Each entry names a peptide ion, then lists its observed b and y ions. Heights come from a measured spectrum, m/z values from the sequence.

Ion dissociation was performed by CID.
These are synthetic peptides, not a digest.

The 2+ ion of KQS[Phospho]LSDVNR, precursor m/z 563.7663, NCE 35
175.119,8.0 y1+
257.161,26.0 b2+
289.162,15.0 y2+
295.648,1.0 y5++
312.641,1.0 b5++
352.190,2.0 y6++
370.155,4.0 b6++
388.230,100.0 y3+
419.689,7.0 b7++
424.159,6.0 b3+
435.689,1.0 y7++
476.710,2.0 b8++
499.719,30.0 y8++
503.257,24.0 y4+
537.243,12.0 b4+
590.289,71.0 y5+
624.275,9.0 b5+
703.373,56.0 y6+
739.302,36.0 b6+
838.371,7.0 b7+
870.372,35.0 y7+
952.414,8.0 b8+
998.430,5.0 y8+

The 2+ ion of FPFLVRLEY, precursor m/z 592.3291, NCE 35
182.081,8.0 y1+
245.128,19.0 b2+
392.197,12.0 b3+
424.208,2.0 y3+
437.271,4.0 b7++
470.269,12.0 y7++
501.792,52.0 b8++
505.281,14.0 b4+
518.795,100.0 y8++
580.309,25.0 y4+
604.349,6.0 b5+
679.377,54.0 y5+
760.450,6.0 b6+
792.461,30.0 y6+
873.535,9.0 b7+
939.530,53.0 y7+
1002.577,18.0 b8+
1036.583,7.0 y8+

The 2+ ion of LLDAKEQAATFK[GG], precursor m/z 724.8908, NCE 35
408.224,100.0 y2+
509.272,54.0 y3+
554.293,38.0 y9++
580.309,31.0 y4+
611.807,12.0 y10++
668.349,61.0 y11++
869.473,63.0 b8+
940.510,60.0 b9+
1036.542,30.0 y8+
1041.557,65.0 b10+
1107.579,47.0 y9+
1188.626,48.0 b11+

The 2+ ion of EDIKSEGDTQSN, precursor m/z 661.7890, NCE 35
220.093,56.0 y2+
245.077,20.0 b2+
348.151,21.0 y3+
358.161,30.0 b3+
437.693,2.0 b8++
449.199,53.0 y4+
483.212,7.0 y9++
486.256,14.0 b4+
488.217,4.0 b9++
539.754,31.0 y10++
552.246,27.0 b10++
564.226,25.0 y5+
573.288,31.0 b5+
595.762,96.0 b11++
597.268,6.0 y11++
621.247,100.0 y6+
702.330,67.0 b6+
750.290,24.0 y7+
759.352,16.0 b7+
837.322,89.0 y8+
874.379,73.0 b8+
965.417,64.0 y9+
975.427,28.0 b9+
1078.501,14.0 y10+
1103.485,98.0 b10+
1190.517,34.0 b11+

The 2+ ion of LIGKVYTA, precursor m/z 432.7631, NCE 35
191.103,2.0 y2+
227.175,30.0 b2+
284.197,2.0 b3+
354.166,1.0 y3+
376.221,1.0 y7++
388.239,5.0 b7++
638.351,100.0 y6+
674.424,3.0 b6+
751.435,4.0 y7+
775.471,4.0 b7+

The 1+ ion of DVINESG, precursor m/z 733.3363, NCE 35
328.187,5.0 b3+
406.157,17.0 y4+
442.230,10.0 b4+
519.241,18.0 y5+
571.272,100.0 b5+
658.304,70.0 b6+

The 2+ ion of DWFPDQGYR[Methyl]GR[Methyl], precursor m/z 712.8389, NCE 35
246.156,1.0 y2+
302.114,4.0 b2+
382.712,28.0 y6++
449.182,3.0 b3+
488.752,7.0 y8++
546.235,1.0 b4+
562.286,4.0 y9++
590.265,1.0 b9++
618.775,1.0 b10++
655.325,100.0 y10++
661.262,1.0 b5+
764.416,3.0 y6+
976.496,2.0 y8+
1236.543,1.0 b10+

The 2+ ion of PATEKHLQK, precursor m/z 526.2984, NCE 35
169.097,14.3 b2+
270.145,14.3 b3+
275.171,21.4 y2+
388.255,35.7 y3+
389.216,14.3 b7++
399.187,35.7 b4+
442.253,78.6 y7++
453.246,100.0 b8++
477.772,50.0 y8++
653.409,50.0 y5+
664.341,21.4 b6+
777.425,35.7 b7+
782.452,21.4 y6+
883.500,42.8 y7+
905.484,50.0 b8+
954.537,7.1 y8+

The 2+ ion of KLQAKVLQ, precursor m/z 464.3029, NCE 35
147.076,43.8 y1+
242.186,18.8 b2+
260.160,33.3 y2+
334.726,10.4 b6++
343.713,4.2 y6++
359.229,10.4 y3+
370.245,10.4 b3+
391.268,20.8 b7++
400.255,14.6 y7++
441.282,35.4 b4+
487.324,16.7 y4+
558.361,50.0 y5+
569.377,29.2 b5+
668.445,45.8 b6+
686.420,85.4 y6+
781.529,95.8 b7+
799.504,100.0 y7+

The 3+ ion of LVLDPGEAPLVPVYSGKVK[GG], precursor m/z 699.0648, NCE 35
213.160,4.0 b2+
261.156,2.0 y1+
326.244,2.0 b3+
360.224,5.0 y2+
398.222,2.0 y6++
441.271,11.0 b4+
447.756,1.0 y7++
488.319,3.0 y3+
496.282,100.0 y8++
538.324,1.0 b5+
545.341,20.0 y4+
602.358,2.0 y10++
632.373,15.0 y5+
686.403,5.0 y12++
724.388,5.0 b7+
750.925,1.0 y13++
779.435,3.0 y14++
795.436,32.0 y6+
827.962,68.0 y15++
885.475,18.0 y16++
892.477,3.0 b9+
894.504,4.0 y7+
918.019,9.0 b18++
942.017,21.0 y17++
991.557,26.0 y8+
1005.562,9.0 b10+
1104.630,47.0 b11+
1201.683,1.0 b12+
1300.751,2.0 b13+

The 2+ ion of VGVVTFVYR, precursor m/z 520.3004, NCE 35
157.097,2.0 b2+
175.119,1.0 y1+
256.166,30.0 b3+
338.182,16.0 y2+
343.187,1.0 y5++
355.234,22.0 b4+
392.721,1.0 y6++
437.251,16.0 y3+
442.255,15.0 y7++
456.282,15.0 b5+
470.766,5.0 y8++
584.319,45.0 y4+
603.350,10.0 b6+
685.367,100.0 y5+
702.419,14.0 b7+
784.435,65.0 y6+
865.482,3.0 b8+
883.504,10.0 y7+
940.525,10.0 y8+

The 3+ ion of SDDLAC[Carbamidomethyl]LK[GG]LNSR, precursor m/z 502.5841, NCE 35
175.119,4.0 y1+
203.066,9.0 b2+
245.143,1.0 y4++
262.151,3.0 y2+
318.093,11.0 b3+
366.212,20.0 y5++
376.194,14.0 y3+
422.754,11.0 y6++
431.177,6.0 b4+
489.278,26.0 y4+
509.237,3.0 b8++
538.287,33.0 y8++
565.779,2.0 b9++
594.830,14.0 y9++
622.801,2.0 b10++
652.343,100.0 y10++
662.245,3.0 b6+
666.317,1.0 b11++
709.856,5.0 y11++
731.416,4.0 y5+
775.329,4.0 b7+
844.500,2.0 y6+

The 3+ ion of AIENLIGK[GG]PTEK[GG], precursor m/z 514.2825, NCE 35
185.128,7.0 b2+
261.156,5.0 y1+
294.653,8.0 y4++
314.171,2.0 b3+
390.198,1.0 y2+
415.722,6.0 y5++
428.214,1.0 b4+
444.233,13.0 y6++
477.274,9.0 b8++
491.246,3.0 y3+
500.775,11.0 y7++
541.298,7.0 b5+
557.317,2.0 y8++
588.299,28.0 y4+
614.338,6.0 y9++
640.846,2.0 b11++
654.382,7.0 b6+
678.859,100.0 y10++
735.402,2.0 y11++
887.458,6.0 y6+
953.541,3.0 b8+

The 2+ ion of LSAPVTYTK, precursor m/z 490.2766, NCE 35
201.123,27.3 b2+
272.160,6.8 b3+
354.700,9.1 y6++
390.219,45.5 y7++
433.735,2.3 y8++
468.282,2.3 b5+
512.271,4.5 y4+
611.340,2.3 y5+
708.393,100.0 y6+
779.430,90.9 y7+
866.462,25.0 y8+